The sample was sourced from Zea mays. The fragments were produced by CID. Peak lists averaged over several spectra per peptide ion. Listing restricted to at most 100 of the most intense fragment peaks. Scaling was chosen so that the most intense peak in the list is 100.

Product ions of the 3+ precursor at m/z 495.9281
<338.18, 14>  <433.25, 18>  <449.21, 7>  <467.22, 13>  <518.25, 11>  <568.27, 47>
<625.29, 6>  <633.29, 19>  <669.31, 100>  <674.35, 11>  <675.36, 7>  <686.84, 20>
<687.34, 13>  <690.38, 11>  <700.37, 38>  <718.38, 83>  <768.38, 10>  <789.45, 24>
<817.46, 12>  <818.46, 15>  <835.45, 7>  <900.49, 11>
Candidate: LYRPSTVTTEYR
Reliability: firm, 99%
Modified residues: none
Elemental formula: C66H104N18O21
Calculated mass: 1484.7623 Da
Share of listed intensity explained: 87%
Identified fragments:
338.18 y2
433.25 b3
449.21 y3-H2O
467.22 y3
518.25 y9-H2O²⁺
568.27 y4
669.31 y5
686.84 y11²⁺
687.34 y11²⁺ M+1
690.38 a6
700.37 b6-H2O
718.38 b6
768.38 y6
789.45 a7
817.46 b7
900.49 b8-H2O